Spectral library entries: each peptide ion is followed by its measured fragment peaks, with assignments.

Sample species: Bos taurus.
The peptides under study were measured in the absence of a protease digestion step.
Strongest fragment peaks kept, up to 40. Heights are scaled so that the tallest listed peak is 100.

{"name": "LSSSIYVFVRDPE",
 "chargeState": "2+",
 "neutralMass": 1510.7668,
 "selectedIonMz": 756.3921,
 "data": [[110.071,4],[120.080,4,"F immonium"],[129.102,6],[136.075,4,"Y immonium"],[173.128,5,"a2"],[201.123,5,"b2"],[245.112,9,"y2"],[270.144,6,"b3-H2O"],[339.165,5],[357.175,14,"b4-H2O"],[375.187,7,"b4"],[452.249,5],[460.274,6,"a5"],[470.260,5,"b5-H2O"],[488.271,3,"b5"],[489.448,2],[516.238,12,"y4"],[524.305,3],[524.483,3],[615.308,10,"y5"],[632.926,3],[651.111,4],[699.642,3],[714.373,3],[762.374,40,"y6"],[838.863,3],[861.443,45,"y7"],[917.794,4],[921.587,3],[956.831,3],[976.369,3],[989.048,5],[1024.506,100,"y8"],[1137.586,11,"y9"],[1152.636,4,"b10"],[1224.617,10,"y10"],[1267.659,12,"b11"],[1311.651,10,"y11"],[1384.413,4],[1398.699,7,"y12"]]}
Certainty: 0.99

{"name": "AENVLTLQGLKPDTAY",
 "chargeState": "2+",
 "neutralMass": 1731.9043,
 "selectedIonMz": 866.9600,
 "data": [[120.080,4],[129.102,8],[173.092,9,"a2"],[186.123,5,"int(NV-CO)"],[201.087,10,"b2"],[214.118,7,"int(NV)"],[299.169,4,"int(LQG)"],[314.133,5,"int(PDT)"],[315.129,38,"b3"],[327.202,5,"int(NVL)"],[385.171,7,"int(PDTA)"],[386.201,23,"a4"],[414.197,38,"b4"],[482.258,4],[499.286,7,"a5"],[510.252,5,"b5-NH3"],[513.266,6],[527.281,10,"b5"],[566.244,39,"y5"],[610.319,12,"b6-H2O"],[628.328,11,"b6"],[647.347,4],[694.339,35,"y6"],[706.376,8],[715.200,4],[723.402,15,"b7-H2O"],[724.392,7,"b7-NH3"],[807.421,7,"y7"],[864.445,54,"y8"],[926.494,13,"b9"],[958.458,28],[975.477,33,"y9-NH3"],[992.504,36,"y9"],[1021.568,8,"b10-H2O"],[1039.569,10,"b10"],[1105.583,46,"y10"],[1206.634,100,"y11"],[1319.722,48,"y12"],[1418.794,12,"y13"],[1686.324,8]]}
Certainty: 0.99

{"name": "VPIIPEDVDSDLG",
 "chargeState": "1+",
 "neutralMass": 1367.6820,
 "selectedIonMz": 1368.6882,
 "data": [[109.229,1],[128.635,1],[167.911,1],[183.149,2],[197.128,2,"b2"],[211.844,2],[240.924,2],[251.206,2],[267.549,2],[281.786,2],[310.211,8,"b3"],[324.227,4,"int(PII)"],[368.758,2],[395.300,4,"a4"],[423.295,11,"b4"],[441.197,4,"int(PEDV)"],[473.601,2],[540.264,4],[556.223,8,"int(PEDVD)"],[643.256,4,"int(PEDVDS)"],[649.392,5,"b6"],[672.148,2],[740.279,3],[758.285,14],[764.418,9,"b7"],[853.350,2],[863.489,8,"b8"],[871.364,15],[928.388,4,"y9-H2O"],[946.397,100,"y9"],[970.433,4],[978.507,10,"b9"],[1025.196,3],[1059.482,23,"y10"],[1065.545,5,"b10"],[1180.572,24,"b11"],[1269.615,10,"y12"],[1293.647,20,"b12"],[1350.676,7,"p-H2O"]]}
Certainty: 0.99